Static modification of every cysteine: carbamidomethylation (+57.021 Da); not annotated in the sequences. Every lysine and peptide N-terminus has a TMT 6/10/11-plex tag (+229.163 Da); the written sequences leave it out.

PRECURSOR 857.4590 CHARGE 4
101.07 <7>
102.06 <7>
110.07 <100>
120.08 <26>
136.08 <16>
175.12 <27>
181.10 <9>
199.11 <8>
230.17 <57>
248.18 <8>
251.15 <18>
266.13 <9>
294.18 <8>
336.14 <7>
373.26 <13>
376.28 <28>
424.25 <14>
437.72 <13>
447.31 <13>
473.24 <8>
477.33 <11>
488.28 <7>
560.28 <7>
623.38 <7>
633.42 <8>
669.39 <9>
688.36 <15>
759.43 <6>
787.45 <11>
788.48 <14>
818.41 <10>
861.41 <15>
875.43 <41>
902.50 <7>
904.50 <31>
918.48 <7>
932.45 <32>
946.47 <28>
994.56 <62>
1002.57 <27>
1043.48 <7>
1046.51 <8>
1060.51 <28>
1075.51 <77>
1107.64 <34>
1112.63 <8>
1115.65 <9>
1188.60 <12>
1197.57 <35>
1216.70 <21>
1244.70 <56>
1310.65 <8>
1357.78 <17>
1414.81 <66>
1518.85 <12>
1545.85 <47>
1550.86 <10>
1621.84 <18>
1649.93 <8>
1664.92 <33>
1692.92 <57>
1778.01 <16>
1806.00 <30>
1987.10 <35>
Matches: {"GRPEPLDLHLGMFLPTLLHQATAEQQER": "99%"}
Modifications: only the fixed ones | Monoisotopic mass: 3425.8081 Da | Bonds covered: 16 of 27 | Measured neutral mass: 3425.807 Da
Peaks accounted for:
101.07 <7> "imm(Q)"
102.06 <7> "imm(E)"
110.07 <100> "imm(H)"
120.08 <26> "imm(F)"
136.08 <16> "?"
175.12 <27> "y1"
181.10 <9> "PT-H2O internal"
199.11 <8> "PT internal"
230.17 <57> "intact tag"
248.18 <8> "?"
251.15 <18> "LH internal"
266.13 <9> "HQ internal"
294.18 <8> "?"
336.14 <7> "GMF internal"
373.26 <13> "?"
376.28 <28> "?"
424.25 <14> "?"
437.72 <13> "?"
447.31 <13> "?"
473.24 <8> "?"
477.33 <11> "?"
488.28 <7> "?"
560.28 <7> "y4"
623.38 <7> "?"
633.42 <8> "?"
669.39 <9> "b4"
688.36 <15> "?"
759.43 <6> "?"
787.45 <11> "?"
788.48 <14> "?"
818.41 <10> "?"
861.41 <15> "y7"
875.43 <41> "?"
902.50 <7> "?"
904.50 <31> "?"
918.48 <7> "?"
932.45 <32> "y8"
946.47 <28> "?"
994.56 <62> "b7"
1002.57 <27> "?"
1043.48 <7> "y9-NH3"
1046.51 <8> "?"
1060.51 <28> "y9"
1075.51 <77> "?"
1107.64 <34> "b8"
1112.63 <8> "?"
1115.65 <9> "?"
1188.60 <12> "?"
1197.57 <35> "y10"
1216.70 <21> "a9"
1244.70 <56> "b9"
1310.65 <8> "y11"
1357.78 <17> "b10"
1414.81 <66> "b11"
1518.85 <12> "?"
1545.85 <47> "b12"
1550.86 <10> "?"
1621.84 <18> "y14"
1649.93 <8> "?"
1664.92 <33> "a13"
1692.92 <57> "b13"
1778.01 <16> "a14"
1806.00 <30> "b14"
1987.10 <35> "?"

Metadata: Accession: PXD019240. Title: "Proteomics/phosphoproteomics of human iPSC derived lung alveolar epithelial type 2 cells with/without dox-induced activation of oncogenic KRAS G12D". The sample comes from Homo sapiens. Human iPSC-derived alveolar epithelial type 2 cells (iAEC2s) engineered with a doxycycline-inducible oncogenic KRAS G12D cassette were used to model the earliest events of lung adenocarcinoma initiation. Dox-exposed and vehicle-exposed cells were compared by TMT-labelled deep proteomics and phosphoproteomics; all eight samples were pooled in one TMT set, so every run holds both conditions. Digestion protease: trypsin. Data acquired on Q Exactive HF-X. Charge deconvolution was applied to those fragments whose charge was readable.